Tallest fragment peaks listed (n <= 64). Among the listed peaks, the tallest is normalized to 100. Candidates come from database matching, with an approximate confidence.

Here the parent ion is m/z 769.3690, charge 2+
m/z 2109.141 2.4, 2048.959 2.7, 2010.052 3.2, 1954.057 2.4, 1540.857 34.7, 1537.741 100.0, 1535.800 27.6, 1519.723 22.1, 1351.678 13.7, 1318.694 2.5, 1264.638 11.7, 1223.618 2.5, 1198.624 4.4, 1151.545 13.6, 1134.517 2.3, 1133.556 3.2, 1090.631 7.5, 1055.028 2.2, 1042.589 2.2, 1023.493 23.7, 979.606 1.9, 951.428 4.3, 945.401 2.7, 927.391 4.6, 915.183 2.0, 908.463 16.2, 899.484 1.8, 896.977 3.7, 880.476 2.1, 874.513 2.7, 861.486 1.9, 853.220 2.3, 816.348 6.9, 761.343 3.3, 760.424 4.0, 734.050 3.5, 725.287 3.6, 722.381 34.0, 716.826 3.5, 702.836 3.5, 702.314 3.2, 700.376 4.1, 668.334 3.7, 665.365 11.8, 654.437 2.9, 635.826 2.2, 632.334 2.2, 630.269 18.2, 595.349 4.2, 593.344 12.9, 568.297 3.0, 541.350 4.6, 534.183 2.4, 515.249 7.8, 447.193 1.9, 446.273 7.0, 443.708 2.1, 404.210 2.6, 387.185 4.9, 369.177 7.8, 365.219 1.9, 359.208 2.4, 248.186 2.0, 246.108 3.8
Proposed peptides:
- DASLQDWEFGK(hib)R - 90%
Molecular formula: C68H100N18O23; Monoisotopic mass: 1536.7209 Da; Mass error: +1.7 ppm; Share of listed intensity explained: 58%; Bond coverage: 8 of 11; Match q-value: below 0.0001; From protein: 182 kDa tankyrase-1-binding protein (Tnks1bp1, P58871); Residues: 874-885; Organism: Mus musculus; Precursor neutral mass: 1536.723 Da; Order taken from the database: D1-A2, G10-R12
Matched peaks:
1537.74  prec
722.38  y(5)
1023.49  y(7)
630.27  b(6)
908.46  y(6)
1351.68  y(10)
1151.55  y(8)
593.34  y(4)
1264.64  y(9)
369.18  b(4)-18
515.25  b(5)
446.27  y(3)
816.35  b(7)
387.19  b(4)
927.39  b(8)-18
246.11  a(3)
702.84  y(11)-18(2+)
1133.56  y(8)-18
945.40  b(8)
1134.52  y(8)-17

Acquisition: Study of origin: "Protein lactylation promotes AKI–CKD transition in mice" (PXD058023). Taxon: Mus musculus. Experimental condition: material: kidney. Enzyme used for proteolysis: trypsin. The spectra were recorded on timsTOF Pro. Fragment m/z values are singly charged equivalents where a charge could be assigned, and as recorded otherwise.